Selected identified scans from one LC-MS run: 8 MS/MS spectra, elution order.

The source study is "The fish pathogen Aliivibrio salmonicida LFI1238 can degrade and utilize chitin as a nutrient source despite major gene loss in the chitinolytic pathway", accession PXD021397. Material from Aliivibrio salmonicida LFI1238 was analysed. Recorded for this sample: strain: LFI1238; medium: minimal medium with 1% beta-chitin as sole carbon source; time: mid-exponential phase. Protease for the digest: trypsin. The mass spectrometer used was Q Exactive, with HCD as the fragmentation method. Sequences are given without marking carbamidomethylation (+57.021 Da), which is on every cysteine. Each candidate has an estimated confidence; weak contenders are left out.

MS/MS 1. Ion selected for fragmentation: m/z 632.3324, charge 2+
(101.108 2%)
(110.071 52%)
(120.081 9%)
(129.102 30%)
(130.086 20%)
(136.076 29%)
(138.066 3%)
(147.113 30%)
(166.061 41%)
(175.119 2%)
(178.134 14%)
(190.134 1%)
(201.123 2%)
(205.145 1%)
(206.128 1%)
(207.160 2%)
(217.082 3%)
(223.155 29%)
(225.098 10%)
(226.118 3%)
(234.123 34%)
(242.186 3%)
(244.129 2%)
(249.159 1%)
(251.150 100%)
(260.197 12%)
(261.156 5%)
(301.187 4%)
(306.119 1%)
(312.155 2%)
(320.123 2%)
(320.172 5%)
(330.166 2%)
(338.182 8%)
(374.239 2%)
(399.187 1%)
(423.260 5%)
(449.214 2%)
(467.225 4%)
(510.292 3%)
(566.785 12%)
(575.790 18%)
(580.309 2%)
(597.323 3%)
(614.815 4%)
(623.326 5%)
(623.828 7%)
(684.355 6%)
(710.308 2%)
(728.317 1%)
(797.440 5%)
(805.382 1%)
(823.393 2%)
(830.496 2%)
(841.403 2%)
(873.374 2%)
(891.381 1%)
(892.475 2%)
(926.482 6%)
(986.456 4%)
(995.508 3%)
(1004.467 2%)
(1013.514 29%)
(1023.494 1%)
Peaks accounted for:
- y1 +K, 147.113
- y2 +L, 260.197
- y3 +Y, 423.260
- y4 +S, 510.292
- y5 +S, 597.323
- y6 +S, 684.355
- y7 +L, 797.440
- y8 +E, 926.482
- y9 +S, 1013.514
- y10++ +H, 575.790
- b2 +LH, 251.150
- b3 +S, 338.182
- b4 +E, 467.225
- b5 +L, 580.309
- b8 +SSS, 841.403
- b9 +Y, 1004.467
- y1-H2O, 129.102
- y1-NH3, 130.086
- y2-H2O, 242.186
- y9-H2O, 995.508
- y10-H2O++, 566.785
- b3-H2O, 320.172
- b4-H2O, 449.214
- b8-H2O, 823.393
- b9-H2O, 986.456
- a2, 223.155
- p-H2O++, 623.326
- internal LS, 201.123
- internal SE, 217.082
- internal HS, 225.098
- internal SEL-H2O, 312.155
- internal SEL, 330.166
- Imm-K, 101.108
- Imm-H, 110.071
- Imm-Y, 136.076
- p-H2O++ M+1, 623.828
Match: LHSELSSSYLK
Confidence: 99%
Monoisotopic mass: 1262.6507 Da
Precursor mass error: -0.3 ppm
Bond coverage: 10 of 10
Organism: Aliivibrio salmonicida

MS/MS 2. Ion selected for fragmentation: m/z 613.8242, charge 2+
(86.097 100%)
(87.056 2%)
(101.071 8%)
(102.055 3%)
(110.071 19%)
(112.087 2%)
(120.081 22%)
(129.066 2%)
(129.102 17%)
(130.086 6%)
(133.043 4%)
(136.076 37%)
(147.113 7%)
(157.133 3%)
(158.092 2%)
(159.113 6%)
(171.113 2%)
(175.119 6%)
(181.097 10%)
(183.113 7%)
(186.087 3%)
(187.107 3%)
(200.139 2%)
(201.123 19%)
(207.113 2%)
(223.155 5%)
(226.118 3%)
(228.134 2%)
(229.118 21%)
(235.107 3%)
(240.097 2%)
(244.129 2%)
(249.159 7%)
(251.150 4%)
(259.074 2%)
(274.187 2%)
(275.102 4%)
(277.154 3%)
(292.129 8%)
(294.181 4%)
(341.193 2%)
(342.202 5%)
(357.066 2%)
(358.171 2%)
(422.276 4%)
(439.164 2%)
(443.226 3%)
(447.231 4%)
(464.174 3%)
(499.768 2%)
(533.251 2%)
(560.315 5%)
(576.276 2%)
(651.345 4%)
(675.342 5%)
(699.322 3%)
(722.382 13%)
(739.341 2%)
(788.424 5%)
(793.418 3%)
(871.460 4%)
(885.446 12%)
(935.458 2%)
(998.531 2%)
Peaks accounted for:
- y1 +K, 147.113
- y2 +F, 294.181
- y3 +K, 422.276
- y5 +ND, 651.345
- y6 +A, 722.382
- y7 +Y, 885.446
- y7++, 443.226
- y8 +I, 998.531
- y8++, 499.768
- b2 +LD, 229.118
- b3 +I, 342.202
- y1-H2O, 129.102
- y1-NH3, 130.086
- y2-NH3, 277.154
- a2, 201.123
- internal AN-CO, 158.092
- internal AN, 186.087
- internal YA-CO, 207.113
- internal YA, 235.107
- internal DK, 244.129
- internal NDK, 358.171
- internal YAND, 464.174
- Imm-L/I, 86.097
- Imm-N, 87.056
- Imm-F, 120.081
- Imm-Y, 136.076
Match: LDIYANDKFK
Confidence: 99%
Monoisotopic mass: 1225.6343 Da
Precursor mass error: -0.4 ppm
Bond coverage: 7 of 9
Organism: Aliivibrio salmonicida

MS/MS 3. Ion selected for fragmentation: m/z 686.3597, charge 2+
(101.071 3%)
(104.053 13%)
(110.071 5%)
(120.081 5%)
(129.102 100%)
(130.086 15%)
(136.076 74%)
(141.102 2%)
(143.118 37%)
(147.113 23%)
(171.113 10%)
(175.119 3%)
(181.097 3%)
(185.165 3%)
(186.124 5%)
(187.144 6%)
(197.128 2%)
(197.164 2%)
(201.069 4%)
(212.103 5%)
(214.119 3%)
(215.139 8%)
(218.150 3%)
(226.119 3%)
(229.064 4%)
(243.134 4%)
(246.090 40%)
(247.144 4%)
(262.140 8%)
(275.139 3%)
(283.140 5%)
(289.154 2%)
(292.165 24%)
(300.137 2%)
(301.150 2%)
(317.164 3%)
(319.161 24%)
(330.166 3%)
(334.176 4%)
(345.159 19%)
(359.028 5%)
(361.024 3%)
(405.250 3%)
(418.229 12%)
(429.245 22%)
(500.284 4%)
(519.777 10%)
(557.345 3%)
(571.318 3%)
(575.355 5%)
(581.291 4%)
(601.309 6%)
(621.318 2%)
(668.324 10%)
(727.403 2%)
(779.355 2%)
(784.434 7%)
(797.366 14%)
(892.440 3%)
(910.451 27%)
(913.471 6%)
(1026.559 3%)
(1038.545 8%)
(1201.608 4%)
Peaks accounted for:
- y1 +K, 147.113
- y2 +D, 262.140
- y3 +G, 319.161
- y4 +V, 418.229
- y5 +Y, 581.291
- y6 +S, 668.324
- y7 +E, 797.366
- y8 +L, 910.451
- y9 +K, 1038.545
- y9++, 519.777
- y10 +Y, 1201.608
- y10++, 601.309
- b2 +GI, 171.113
- b3 +Y, 334.176
- b5 +KL, 575.355
- y1-H2O, 129.102
- y1-NH3, 130.086
- y3-H2O, 301.150
- y7-H2O, 779.355
- y8-H2O, 892.440
- b5-H2O, 557.345
- a2, 143.118
- internal LE-CO, 215.139
- internal LE, 243.134
- internal YK, 292.165
- internal LES, 330.166
- internal IYK, 405.250
- Imm-Y, 136.076
Match: GIYKLESYVGDK
Confidence: 99%
Monoisotopic mass: 1370.7082 Da
Precursor mass error: -2.4 ppm
Bond coverage: 10 of 11
Organism: Aliivibrio salmonicida
Probable co-eluting peptide: MNVIEGGVAAPNAK (2+), giving y2 218.150, b2 246.090, b3 345.159, y4 429.245, y5 500.284, y6 571.318, y9 784.434, y10 913.471, y11 1026.559

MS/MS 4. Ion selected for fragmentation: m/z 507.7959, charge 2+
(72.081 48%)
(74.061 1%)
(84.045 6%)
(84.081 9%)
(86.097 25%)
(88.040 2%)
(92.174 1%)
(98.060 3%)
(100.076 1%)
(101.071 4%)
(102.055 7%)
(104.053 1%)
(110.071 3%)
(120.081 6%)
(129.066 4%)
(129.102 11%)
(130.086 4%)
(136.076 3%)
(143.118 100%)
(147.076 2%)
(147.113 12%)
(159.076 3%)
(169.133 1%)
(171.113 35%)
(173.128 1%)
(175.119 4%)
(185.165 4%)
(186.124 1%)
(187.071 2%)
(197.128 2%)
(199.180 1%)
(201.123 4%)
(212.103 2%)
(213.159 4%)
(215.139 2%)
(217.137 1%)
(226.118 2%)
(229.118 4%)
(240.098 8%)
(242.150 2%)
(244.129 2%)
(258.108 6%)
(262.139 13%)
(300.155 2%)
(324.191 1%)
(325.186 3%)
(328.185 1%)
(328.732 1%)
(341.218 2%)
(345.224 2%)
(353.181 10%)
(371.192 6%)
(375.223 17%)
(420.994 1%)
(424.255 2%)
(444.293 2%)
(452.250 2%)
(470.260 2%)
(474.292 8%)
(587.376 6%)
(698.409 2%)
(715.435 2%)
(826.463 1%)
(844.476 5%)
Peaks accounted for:
- y1 +K, 147.113
- y2 +D, 262.139
- y3 +L, 375.223
- y4 +V, 474.292
- y5 +L, 587.376
- y6 +Q, 715.435
- y7 +E, 844.476
- b2 +AV, 171.113
- b3 +E, 300.155
- y1-H2O, 129.102
- y1-NH3, 130.086
- y2-H2O, 244.129
- y6-NH3, 698.409
- y7-H2O, 826.463
- a2, 143.118
- internal LV-CO, 185.165
- internal VE-CO, 201.123
- internal LV, 213.159
- internal VE, 229.118
- internal EQ-H2O, 240.098
- internal QL, 242.150
- internal EQ, 258.108
- internal VLD, 328.185
- internal QLV, 341.218
- internal EQL-H2O, 353.181
- internal EQL, 371.192
- internal VEQL, 470.260
- Imm-V, 72.081
- Imm-E-H2O, 84.045
- Imm-K-NH3, 84.081
- Imm-L/I, 86.097
- Imm-D, 88.040
- Imm-Q, 101.071
- Imm-E, 102.055
Match: AVEQLVLDK
Confidence: 99%
Monoisotopic mass: 1013.5757 Da
Precursor mass error: +1.5 ppm
Bond coverage: 7 of 8
Organism: Aliivibrio salmonicida

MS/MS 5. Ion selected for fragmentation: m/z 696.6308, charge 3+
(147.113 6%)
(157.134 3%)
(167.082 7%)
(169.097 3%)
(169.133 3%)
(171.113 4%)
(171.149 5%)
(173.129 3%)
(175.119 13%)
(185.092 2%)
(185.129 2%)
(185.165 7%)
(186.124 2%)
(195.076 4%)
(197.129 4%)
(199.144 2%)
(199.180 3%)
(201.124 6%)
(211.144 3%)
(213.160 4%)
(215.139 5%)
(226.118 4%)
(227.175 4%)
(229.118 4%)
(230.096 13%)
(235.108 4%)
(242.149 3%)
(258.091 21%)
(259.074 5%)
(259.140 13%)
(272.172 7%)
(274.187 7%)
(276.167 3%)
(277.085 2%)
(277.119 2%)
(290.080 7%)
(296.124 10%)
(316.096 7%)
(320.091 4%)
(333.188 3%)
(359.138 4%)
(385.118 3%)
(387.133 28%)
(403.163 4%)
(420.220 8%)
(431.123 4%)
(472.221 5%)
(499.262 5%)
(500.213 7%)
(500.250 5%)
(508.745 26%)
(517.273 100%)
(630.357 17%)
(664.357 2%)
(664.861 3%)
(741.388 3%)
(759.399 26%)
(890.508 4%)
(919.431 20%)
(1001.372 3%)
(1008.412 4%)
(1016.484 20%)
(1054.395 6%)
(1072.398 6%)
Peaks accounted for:
- y1 +R, 175.119
- y2 +T, 276.167
- y3 +G, 333.188
- y4 +S, 420.220
- y5 +P, 517.273
- y5++, 259.140
- y6 +I, 630.357
- y7 +E, 759.399
- y8 +C, 919.431
- y9 +P, 1016.484
- y9++, 508.745
- b10, 1001.372
- b11 +A, 1072.398
- y5-H2O, 499.262
- y5-NH3, 500.250
- y7-H2O, 741.388
- b11-CH4SO, 1008.412
- b11-H2O, 1054.395
- internal PS-H2O, 167.082
- internal AP, 169.097
- internal PS, 185.092
- internal IP, 211.144
- internal GAP, 226.118
- internal PC-CO, 230.096
- internal SF, 235.108
- internal PC, 258.091
- internal EM(+15.99)-H2O, 259.074
- internal EM(+15.99), 277.085
- internal FE, 277.119
- internal CE, 290.080
- internal M(+15.99)GD, 320.091
- internal PCE, 387.133
- internal CEI, 403.163
- internal PCEI, 500.213
Match: GGSFEM(+15.99)GDFGAPCEIPSGTR
Confidence: 99%
Monoisotopic mass: 2086.8724 Da
Precursor mass error: -0.9 ppm
Bond coverage: 10 of 19
Organism: Aliivibrio salmonicida

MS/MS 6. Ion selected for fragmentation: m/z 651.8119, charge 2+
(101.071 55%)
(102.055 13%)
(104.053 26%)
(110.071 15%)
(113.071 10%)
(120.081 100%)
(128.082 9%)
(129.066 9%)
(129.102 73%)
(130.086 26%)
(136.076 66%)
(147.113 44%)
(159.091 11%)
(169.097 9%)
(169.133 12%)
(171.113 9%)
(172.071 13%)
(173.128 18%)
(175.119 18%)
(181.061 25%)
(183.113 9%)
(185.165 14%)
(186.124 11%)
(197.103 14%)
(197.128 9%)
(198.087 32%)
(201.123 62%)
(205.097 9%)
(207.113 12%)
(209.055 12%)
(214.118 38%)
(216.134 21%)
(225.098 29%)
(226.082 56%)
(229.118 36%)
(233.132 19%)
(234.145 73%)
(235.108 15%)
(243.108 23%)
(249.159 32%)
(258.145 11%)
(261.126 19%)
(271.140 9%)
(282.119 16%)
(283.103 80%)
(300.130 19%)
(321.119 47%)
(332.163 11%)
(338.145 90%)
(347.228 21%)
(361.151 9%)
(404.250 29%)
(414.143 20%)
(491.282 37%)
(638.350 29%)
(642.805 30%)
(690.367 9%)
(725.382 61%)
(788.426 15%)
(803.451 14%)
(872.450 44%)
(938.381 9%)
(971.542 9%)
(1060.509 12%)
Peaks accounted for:
- y1 +K, 147.113
- y2 +S, 234.145
- y3 +L, 347.228
- y4 +G, 404.250
- y5 +S, 491.282
- y6 +F, 638.350
- y7 +S, 725.382
- y8 +F, 872.450
- y10 +GM, 1060.509
- b2 +QN, 243.108
- b3 +G, 300.130
- y1-H2O, 129.102
- y1-NH3, 130.086
- y2-H2O, 216.134
- b2-H2O, 225.098
- b2-NH3, 226.082
- b3-H2O, 282.119
- b3-NH3, 283.103
- b4-NH3, 414.143
- b9-H2O, 938.381
- a1, 101.071
- p-H2O++, 642.805
- internal GL, 171.113
- internal NG, 172.071
- internal LS-CO, 173.128
- internal LS-H2O, 183.113
- internal LS, 201.123
- internal FS-CO, 207.113
- internal FS, 235.108
- internal SGL, 258.145
- Imm-M, 104.053
- Imm-F, 120.081
Match: QNGMFSFSGLSK
Confidence: 99%
Monoisotopic mass: 1301.6074 Da
Precursor mass error: +1.4 ppm
Bond coverage: 10 of 11
Organism: Aliivibrio salmonicida

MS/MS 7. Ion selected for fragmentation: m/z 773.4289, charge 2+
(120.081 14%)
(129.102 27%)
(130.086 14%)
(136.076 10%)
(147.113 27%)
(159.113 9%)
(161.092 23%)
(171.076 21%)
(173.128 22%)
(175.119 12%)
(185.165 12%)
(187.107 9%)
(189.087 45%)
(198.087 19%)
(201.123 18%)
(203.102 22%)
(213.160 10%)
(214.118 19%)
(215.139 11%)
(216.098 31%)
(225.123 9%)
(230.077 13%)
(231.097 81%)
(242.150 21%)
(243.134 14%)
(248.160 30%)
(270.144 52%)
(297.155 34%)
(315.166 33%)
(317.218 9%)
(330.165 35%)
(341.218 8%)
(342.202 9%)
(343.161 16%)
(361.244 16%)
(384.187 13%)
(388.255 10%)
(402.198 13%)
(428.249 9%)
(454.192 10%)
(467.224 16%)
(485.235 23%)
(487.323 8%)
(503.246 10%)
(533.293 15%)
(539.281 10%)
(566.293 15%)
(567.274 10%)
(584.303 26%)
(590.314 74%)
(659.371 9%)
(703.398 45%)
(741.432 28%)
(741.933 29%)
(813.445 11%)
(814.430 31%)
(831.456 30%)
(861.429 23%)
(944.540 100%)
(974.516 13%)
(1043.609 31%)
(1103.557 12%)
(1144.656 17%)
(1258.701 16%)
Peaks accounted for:
- y1 +K, 147.113
- y2 +T, 248.160
- y3 +I, 361.244
- y5 +GD, 533.293
- y6 +G, 590.314
- y7 +I, 703.398
- y8 +Q, 831.456
- y9 +I, 944.540
- y10 +V, 1043.609
- y11 +T, 1144.656
- y12 +N, 1258.701
- b2 +TS, 189.087
- b4 +VN, 402.198
- b5 +T, 503.246
- y1-H2O, 129.102
- y1-NH3, 130.086
- y8-H2O, 813.445
- y8-NH3, 814.430
- b2-H2O, 171.076
- b3-H2O, 270.144
- b4-H2O, 384.187
- b5-H2O, 485.235
- b6-H2O, 584.303
- a2, 161.092
- internal SV-CO, 159.113
- internal TV-CO, 173.128
- internal VI-CO, 185.165
- internal SV, 187.107
- internal NT-H2O, 198.087
- internal TV, 201.123
- internal VI, 213.160
- internal VN, 214.118
- internal IT, 215.139
- internal NT, 216.098
- internal GGD, 230.077
- internal IQ, 242.150
- internal VNT-H2O, 297.155
- internal VNT, 315.166
- internal DIT, 330.165
- internal VIQ, 341.218
- internal IGGD, 343.161
- internal NTVI, 428.249
Match: TSVNTVIQIGGDITK
Confidence: 99%
Monoisotopic mass: 1544.8410 Da
Precursor mass error: +1.5 ppm
Bond coverage: 12 of 14
Organism: Aliivibrio salmonicida

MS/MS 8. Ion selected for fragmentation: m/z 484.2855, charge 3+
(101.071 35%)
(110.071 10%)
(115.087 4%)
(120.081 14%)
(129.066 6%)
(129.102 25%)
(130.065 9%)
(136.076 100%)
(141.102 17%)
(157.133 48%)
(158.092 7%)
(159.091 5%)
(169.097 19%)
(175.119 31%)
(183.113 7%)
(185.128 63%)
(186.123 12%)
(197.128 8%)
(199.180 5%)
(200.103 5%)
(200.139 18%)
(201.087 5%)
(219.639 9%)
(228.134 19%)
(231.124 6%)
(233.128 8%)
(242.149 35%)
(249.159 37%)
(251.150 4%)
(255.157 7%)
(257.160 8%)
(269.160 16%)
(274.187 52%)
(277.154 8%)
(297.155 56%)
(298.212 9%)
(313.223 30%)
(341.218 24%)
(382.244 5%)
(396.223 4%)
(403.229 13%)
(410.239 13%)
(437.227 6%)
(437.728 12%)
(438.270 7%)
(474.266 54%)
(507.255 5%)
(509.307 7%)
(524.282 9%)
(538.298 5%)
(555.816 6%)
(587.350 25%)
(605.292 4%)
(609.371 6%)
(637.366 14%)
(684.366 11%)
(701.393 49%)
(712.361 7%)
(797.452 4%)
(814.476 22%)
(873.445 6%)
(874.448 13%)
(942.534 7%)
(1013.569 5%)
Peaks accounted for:
- y1 +R, 175.119
- y2 +V, 274.187
- y3 +E, 403.229
- y4 +A, 474.266
- y5 +I, 587.350
- y6 +N, 701.393
- y7 +I, 814.476
- y8 +Q, 942.534
- y9 +A, 1013.569
- y10++ +P, 555.816
- b2 +IA, 185.128
- b3 +G, 242.149
- b4 +V, 341.218
- b5 +P, 438.270
- b6 +A, 509.307
- b7 +Q, 637.366
- y1-NH3, 158.092
- y2-NH3, 257.160
- y6-NH3, 684.366
- y7-NH3, 797.452
- a2, 157.133
- a4, 313.223
- a7, 609.371
- internal AG, 129.066
- internal PA-CO, 141.102
- internal PA, 169.097
- internal VP, 197.128
- internal AQ, 200.103
- internal IN-CO, 200.139
- internal AE, 201.087
- internal IN, 228.134
- internal PAQ, 297.155
- internal VPAQ, 396.223
- internal PAQI, 410.239
- internal PAQIN, 524.282
- Imm-Q, 101.071
Match: IAGVPAQINIAEVR
Confidence: 99%
Monoisotopic mass: 1449.8304 Da
Precursor mass error: +3.0 ppm
Bond coverage: 12 of 13
Organism: Aliivibrio salmonicida